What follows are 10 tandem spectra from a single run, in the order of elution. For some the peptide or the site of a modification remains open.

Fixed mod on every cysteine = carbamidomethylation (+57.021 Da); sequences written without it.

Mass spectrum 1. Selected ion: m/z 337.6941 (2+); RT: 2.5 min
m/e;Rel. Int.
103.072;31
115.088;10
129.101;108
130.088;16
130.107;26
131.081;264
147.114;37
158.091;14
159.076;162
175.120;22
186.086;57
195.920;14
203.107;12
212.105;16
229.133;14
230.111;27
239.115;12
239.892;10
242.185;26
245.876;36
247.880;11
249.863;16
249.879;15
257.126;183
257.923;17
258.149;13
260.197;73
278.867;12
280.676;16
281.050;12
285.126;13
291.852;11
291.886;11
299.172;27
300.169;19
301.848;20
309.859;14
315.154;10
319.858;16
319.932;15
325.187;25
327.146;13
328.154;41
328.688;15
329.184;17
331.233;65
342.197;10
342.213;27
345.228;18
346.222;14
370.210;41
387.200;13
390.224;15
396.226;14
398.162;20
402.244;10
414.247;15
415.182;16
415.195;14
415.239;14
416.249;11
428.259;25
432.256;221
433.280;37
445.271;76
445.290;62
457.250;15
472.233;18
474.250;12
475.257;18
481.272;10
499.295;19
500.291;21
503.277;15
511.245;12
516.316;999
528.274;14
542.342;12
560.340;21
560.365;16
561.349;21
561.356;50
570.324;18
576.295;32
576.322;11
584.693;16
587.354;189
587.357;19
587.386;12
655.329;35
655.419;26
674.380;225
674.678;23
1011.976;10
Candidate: SAANAIK [95%]
Mods: none | Chemical formula: C28H51N9O10 | Measured neutral mass: 673.374 Da | Order not shown by the fragments: none
Peak annotations: 129.101 -> y1-18, 130.088 -> y1-17, 131.081 -> a2, 147.114 -> y1, 158.091 -> AN-28 internal, 159.076 -> b2, 186.086 -> AN internal, 212.105 -> b3-18, 230.111 -> b3, 242.185 -> y2-18, 257.126 -> AAN internal, 260.197 -> y2, 299.172 -> NAI internal, 328.688 -> precursor-18^2, 329.184 -> precursor-17^2, 331.233 -> y3, 370.210 -> ANAI internal, 387.200 -> a5, 398.162 -> b5-17, 415.195 -> b5, 445.271 -> y4, 499.295 -> y5-17, 511.245 -> b6-17, 516.316 -> y5, 528.274 -> b6, 570.324 -> y6-17, 587.354 -> y6, 674.380 -> precursor

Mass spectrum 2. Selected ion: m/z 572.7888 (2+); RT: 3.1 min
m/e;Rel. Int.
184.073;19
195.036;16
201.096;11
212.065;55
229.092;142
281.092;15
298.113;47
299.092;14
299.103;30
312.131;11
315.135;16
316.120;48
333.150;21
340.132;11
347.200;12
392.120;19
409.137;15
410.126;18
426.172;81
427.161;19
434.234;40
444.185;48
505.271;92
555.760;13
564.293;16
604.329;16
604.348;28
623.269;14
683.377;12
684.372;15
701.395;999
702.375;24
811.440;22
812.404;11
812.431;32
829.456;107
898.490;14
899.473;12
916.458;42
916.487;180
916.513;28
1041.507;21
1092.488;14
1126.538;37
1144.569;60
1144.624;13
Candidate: SQNNPQLTSR [45%]
Measured neutral mass: 1143.563 Da
Peak annotations: 229.092 -> NN internal, 312.131 -> b3-18, 426.172 -> b4-18, 427.161 -> b4-17, 444.185 -> b4, 604.348 -> y5, 683.377 -> y6-18, 684.372 -> y6-17, 701.395 -> y6, 1144.569 -> precursor

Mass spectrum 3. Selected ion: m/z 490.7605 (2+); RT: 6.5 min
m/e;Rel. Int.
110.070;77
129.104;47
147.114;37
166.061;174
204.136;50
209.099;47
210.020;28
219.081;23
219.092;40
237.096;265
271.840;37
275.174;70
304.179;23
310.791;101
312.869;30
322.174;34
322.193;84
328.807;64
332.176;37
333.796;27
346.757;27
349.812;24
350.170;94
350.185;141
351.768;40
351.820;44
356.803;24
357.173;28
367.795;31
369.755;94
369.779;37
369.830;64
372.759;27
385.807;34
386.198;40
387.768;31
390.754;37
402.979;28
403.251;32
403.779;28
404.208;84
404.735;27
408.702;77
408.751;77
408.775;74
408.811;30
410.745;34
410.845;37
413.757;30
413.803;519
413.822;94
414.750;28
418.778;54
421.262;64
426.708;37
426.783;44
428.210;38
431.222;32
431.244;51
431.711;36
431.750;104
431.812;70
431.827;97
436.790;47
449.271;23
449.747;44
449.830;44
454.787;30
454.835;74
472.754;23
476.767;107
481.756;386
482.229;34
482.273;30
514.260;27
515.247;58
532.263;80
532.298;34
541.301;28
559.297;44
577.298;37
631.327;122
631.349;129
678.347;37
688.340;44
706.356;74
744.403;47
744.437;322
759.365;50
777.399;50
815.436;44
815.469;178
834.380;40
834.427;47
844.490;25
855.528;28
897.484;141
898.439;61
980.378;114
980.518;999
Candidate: unassigned
Measured neutral mass: 979.506 Da

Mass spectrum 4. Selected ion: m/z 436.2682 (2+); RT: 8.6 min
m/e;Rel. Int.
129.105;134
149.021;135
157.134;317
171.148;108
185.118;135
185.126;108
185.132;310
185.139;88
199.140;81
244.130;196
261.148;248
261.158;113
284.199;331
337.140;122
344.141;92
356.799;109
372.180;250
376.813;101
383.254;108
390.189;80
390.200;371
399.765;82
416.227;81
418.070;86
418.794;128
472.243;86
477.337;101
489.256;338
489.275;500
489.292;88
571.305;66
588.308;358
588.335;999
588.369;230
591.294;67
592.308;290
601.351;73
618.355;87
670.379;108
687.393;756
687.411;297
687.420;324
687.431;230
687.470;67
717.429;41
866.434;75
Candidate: ALVVVENK [90%]
Mods: none | Chemical formula: C39H70N10O12 | Measured neutral mass: 870.522 Da | Order not shown by the fragments: A1-L2, N7-K8
Peak annotations: 129.105 -> y1-18, 157.134 -> a2, 185.126 -> b2, 244.130 -> y2-17, 261.158 -> y2, 284.199 -> b3, 390.200 -> y3, 472.243 -> y4-17, 489.275 -> y4, 571.305 -> y5-17, 588.335 -> y5, 670.379 -> y6-17, 687.411 -> y6

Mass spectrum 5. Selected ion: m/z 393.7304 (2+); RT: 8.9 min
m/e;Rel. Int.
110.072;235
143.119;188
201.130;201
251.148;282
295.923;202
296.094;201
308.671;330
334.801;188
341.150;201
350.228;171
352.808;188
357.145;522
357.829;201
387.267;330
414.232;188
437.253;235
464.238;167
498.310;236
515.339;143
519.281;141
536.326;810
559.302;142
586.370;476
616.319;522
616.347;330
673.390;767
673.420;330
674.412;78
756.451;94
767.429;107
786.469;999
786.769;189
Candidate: (+42.01)-ASAQVLR [70%]
Measured neutral mass: 785.446 Da
Peak annotations: 387.267 -> y3, 498.310 -> y4-17, 515.339 -> y4, 586.370 -> y5, 673.390 -> y6

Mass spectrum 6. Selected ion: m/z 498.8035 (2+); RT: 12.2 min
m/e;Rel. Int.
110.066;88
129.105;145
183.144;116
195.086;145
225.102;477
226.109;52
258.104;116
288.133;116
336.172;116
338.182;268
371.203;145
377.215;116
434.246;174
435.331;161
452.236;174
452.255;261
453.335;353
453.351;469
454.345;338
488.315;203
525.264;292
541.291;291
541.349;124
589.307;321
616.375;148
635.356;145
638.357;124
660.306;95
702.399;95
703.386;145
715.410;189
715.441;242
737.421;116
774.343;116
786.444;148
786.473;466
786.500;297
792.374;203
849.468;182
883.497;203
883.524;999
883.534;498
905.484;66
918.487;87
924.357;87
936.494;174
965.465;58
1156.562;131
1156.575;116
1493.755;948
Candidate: IPAVQELVK [90%]
Mods: none | Chemical formula: C46H81N11O13 | Measured neutral mass: 995.592 Da | Order not shown by the fragments: L7-K9
Peak annotations: 129.105 -> y1-18, 488.315 -> y4, 616.375 -> y5, 638.357 -> b6, 715.441 -> y6, 786.473 -> y7, 883.524 -> y8

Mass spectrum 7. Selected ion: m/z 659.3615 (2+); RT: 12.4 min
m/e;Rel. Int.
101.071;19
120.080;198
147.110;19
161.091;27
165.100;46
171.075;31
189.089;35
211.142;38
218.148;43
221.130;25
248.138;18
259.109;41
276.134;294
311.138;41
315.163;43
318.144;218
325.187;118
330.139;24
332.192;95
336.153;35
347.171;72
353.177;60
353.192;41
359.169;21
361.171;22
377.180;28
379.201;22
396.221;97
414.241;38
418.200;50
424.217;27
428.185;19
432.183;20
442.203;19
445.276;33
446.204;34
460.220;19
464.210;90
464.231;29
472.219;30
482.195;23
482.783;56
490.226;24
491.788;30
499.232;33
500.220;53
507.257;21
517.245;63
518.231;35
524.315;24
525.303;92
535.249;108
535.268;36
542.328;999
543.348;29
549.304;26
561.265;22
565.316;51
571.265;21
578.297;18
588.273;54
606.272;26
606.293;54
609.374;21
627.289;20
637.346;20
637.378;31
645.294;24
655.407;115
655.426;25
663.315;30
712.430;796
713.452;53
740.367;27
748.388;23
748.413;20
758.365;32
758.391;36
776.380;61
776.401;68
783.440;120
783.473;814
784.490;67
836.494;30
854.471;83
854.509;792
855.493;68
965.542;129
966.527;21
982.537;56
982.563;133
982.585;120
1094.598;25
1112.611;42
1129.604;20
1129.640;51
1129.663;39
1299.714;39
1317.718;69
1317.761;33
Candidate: STFQAAGLPLNAK [99%]
Mods: none | Chemical formula: C59H96N16O18 | Measured neutral mass: 1316.708 Da | Order not shown by the fragments: S1-T2
Peak annotations: 101.071 -> Q immonium, 120.080 -> F immonium, 147.110 -> y1, 161.091 -> a2, 171.075 -> b2-18, 189.089 -> b2, 211.142 -> LP internal, 218.148 -> y2, 248.138 -> FQ-28 internal, 276.134 -> FQ internal, 315.163 -> y3-17, 318.144 -> b3-18, 325.187 -> PLN internal, 332.192 -> y3, 336.153 -> b3, 347.171 -> FQA internal, 359.169 -> TFQ-18 internal, 377.180 -> TFQ internal, 396.221 -> PLNA internal, 445.276 -> y4, 446.204 -> b4-18, 464.210 -> b4, 491.788 -> y10^2, 507.257 -> a5, 517.245 -> b5-18, 518.231 -> b5-17, 525.303 -> y5-17, 535.249 -> b5, 542.328 -> y5, 565.316 -> y11^2, 588.273 -> b6-18, 606.293 -> b6, 645.294 -> b7-18, 655.407 -> y6, 663.315 -> b7, 712.430 -> y7, 758.391 -> b8-18, 776.401 -> b8, 783.473 -> y8, 854.509 -> y9, 965.542 -> y10-17, 982.563 -> y10, 1112.611 -> y11-17, 1129.640 -> y11, 1317.718 -> precursor

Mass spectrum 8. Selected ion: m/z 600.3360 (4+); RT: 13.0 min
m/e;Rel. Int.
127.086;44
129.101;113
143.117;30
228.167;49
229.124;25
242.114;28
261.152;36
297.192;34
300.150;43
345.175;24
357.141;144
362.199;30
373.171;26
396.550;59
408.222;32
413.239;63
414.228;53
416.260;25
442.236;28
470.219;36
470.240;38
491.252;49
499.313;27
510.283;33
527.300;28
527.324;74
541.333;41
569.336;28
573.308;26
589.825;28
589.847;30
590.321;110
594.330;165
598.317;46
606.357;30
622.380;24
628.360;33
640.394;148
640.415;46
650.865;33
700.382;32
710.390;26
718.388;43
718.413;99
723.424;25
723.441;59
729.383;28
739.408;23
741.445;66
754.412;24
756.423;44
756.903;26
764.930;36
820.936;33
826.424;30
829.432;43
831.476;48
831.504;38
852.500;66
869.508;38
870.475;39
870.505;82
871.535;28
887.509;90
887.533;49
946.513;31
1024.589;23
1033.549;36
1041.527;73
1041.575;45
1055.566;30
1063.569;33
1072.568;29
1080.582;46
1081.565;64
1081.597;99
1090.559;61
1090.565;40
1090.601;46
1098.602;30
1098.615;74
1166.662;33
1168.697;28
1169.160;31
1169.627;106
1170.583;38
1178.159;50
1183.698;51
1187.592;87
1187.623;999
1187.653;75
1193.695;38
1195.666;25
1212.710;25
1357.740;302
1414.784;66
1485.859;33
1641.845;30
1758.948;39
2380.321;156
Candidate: AADNLKLFKADLLDPNSLAGAIK [35%]
Measured neutral mass: 2397.315 Da
Peak annotations: 129.101 -> y1-18, 396.550 -> b11^3, 510.283 -> b14^3, 594.330 -> b11^2, 606.357 -> y12^2, 650.865 -> b12^2, 756.423 -> y8-17, 764.930 -> b14^2, 852.500 -> y9-18, 870.475 -> b16^2, 870.505 -> y9, 1081.597 -> y11-17, 1098.615 -> y11, 1169.627 -> b11-18, 1187.653 -> b11, 1193.695 -> y12-18

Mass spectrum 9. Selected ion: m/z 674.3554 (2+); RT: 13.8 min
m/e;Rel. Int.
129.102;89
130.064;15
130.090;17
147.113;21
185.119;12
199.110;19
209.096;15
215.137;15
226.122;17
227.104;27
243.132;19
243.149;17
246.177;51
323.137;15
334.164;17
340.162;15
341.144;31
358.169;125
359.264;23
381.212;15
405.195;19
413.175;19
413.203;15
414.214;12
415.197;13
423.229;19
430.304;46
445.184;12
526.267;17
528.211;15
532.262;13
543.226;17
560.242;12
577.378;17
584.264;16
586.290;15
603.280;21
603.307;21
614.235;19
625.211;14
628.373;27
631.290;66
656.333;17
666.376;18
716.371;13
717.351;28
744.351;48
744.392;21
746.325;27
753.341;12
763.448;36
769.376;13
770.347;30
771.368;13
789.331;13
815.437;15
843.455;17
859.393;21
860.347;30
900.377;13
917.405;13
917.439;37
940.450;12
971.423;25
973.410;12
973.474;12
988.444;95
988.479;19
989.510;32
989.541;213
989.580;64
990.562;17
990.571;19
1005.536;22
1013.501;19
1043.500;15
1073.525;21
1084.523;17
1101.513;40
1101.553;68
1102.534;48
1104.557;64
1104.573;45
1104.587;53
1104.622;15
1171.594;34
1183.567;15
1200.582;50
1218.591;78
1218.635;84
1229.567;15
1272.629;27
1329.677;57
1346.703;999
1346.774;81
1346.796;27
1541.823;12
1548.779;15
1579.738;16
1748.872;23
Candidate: KNDPEWFAIVK via the M+1 peak [90%]
Mods: none | Chemical formula: C64H95N15O17 | Measured neutral mass: 1346.696 Da (M+1 peak) | Order not shown by the fragments: P4-E5
Peak annotations: 129.102 -> y1-18, 147.113 -> y1, 226.122 -> b2-17, 243.149 -> b2, 246.177 -> y2, 340.162 -> b3-18, 341.144 -> b3-17, 358.169 -> b3, 359.264 -> y3, 430.304 -> y4, 577.378 -> y5, 584.264 -> b5, 631.290 -> PEWFA internal, 763.448 -> y6, 770.347 -> b6, 900.377 -> b7-17, 917.405 -> b7, 971.423 -> b8-17, 988.444 -> b8, 989.541 -> y8, 1084.523 -> b9-17, 1101.553 -> b9, 1104.573 -> y9, 1183.567 -> b10-17, 1200.582 -> b10, 1218.635 -> y10, 1346.703 -> precursor

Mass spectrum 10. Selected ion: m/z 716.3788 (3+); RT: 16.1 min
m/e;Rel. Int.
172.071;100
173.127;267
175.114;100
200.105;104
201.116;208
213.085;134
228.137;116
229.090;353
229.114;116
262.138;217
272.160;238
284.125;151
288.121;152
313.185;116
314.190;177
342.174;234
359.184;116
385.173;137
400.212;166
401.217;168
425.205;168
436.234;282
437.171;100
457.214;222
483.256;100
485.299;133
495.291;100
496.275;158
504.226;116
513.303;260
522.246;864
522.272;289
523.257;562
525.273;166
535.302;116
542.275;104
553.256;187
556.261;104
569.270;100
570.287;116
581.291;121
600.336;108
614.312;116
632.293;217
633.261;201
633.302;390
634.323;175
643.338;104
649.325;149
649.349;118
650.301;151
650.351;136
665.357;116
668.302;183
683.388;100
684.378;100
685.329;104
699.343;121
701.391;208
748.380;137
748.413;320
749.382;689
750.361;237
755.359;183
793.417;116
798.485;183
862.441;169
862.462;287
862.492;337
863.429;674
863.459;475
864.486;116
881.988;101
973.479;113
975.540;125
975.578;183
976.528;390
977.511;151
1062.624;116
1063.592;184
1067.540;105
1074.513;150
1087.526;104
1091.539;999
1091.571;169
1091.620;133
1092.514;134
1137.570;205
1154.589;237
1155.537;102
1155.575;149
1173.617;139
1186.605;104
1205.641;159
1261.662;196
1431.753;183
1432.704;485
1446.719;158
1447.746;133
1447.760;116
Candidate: SIAQISTPDATSILVQPYDK [99%]
Mods: none | Chemical formula: C95H155N23O33 | Measured neutral mass: 2146.115 Da | Order not shown by the fragments: S1-A3, P8-S12, V15-Q16, D19-K20
Peak annotations: 173.127 -> a2, 262.138 -> y2, 272.160 -> b3, 284.125 -> PDA internal, 313.185 -> IAQ internal, 385.173 -> TPDA internal, 400.212 -> b4, 425.205 -> y3, 495.291 -> b5-18, 496.275 -> b5-17, 513.303 -> b5, 522.246 -> y4, 600.336 -> b6, 632.293 -> y5-18, 701.391 -> b7, 749.382 -> y6, 862.462 -> y7, 975.540 -> y8, 1067.540 -> b11-18, 1154.589 -> b12-18, 1155.537 -> b12-17, 1446.719 -> y13
Another precursor seems to contribute: NGGLDLDVNVFNR (2+), giving 172.071 -> b2, 342.174 -> b4, 570.287 -> b6, 863.429 -> y7, 1091.539 -> y9

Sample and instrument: Digestion protease: trypsin. Data acquired on TripleTOF 5600.